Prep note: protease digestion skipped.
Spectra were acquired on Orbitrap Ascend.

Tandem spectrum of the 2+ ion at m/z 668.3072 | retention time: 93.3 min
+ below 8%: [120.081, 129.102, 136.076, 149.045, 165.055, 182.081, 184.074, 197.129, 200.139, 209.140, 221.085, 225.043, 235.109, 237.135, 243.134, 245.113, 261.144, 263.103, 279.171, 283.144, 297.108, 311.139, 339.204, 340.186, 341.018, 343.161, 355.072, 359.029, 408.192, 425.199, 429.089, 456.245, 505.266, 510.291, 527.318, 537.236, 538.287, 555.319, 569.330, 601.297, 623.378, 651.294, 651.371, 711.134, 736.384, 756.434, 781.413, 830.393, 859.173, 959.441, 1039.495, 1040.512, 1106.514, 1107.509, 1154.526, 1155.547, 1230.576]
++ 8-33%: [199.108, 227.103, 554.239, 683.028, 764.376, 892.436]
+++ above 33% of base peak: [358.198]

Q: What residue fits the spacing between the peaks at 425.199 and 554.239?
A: A gap of 129.040 fits glutamate (E), residue mass 129.043.

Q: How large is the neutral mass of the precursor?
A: The value is 1334.600 Da, the product of (m/z − 1.00728) and 2.

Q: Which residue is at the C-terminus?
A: Tyrosine [Y].

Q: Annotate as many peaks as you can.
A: y1 at 182.081; y2 at 297.108; b2 at 237.135; b4 at 425.199; b5 at 554.239; b6 at 651.294; b7 at 764.376; b8 at 892.436; b9 at 1039.495; b10 at 1154.526; a2 at 209.140; a7 at 736.384; internal PLQ at 339.204; internal EPL at 340.186; internal PLQFD at 601.297; F immonium at 120.081; Y immonium at 136.076

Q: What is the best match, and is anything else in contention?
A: HVGMEPLQFDY
Posterior probability: 99%
Runners-up: none

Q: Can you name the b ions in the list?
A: b2, b4, b5, b6, b7, b8, b9 and b10.

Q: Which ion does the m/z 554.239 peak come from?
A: You are looking at b5 at m/z 554.239, which corresponds to the first 5 residues (HVGME), charge 1+.

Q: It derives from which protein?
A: Pumilio homolog 1 (PUM1, Q14671), residues 352 to 362.

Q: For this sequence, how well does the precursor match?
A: The calculated m/z is 668.3055, so the error is +2.5 ppm.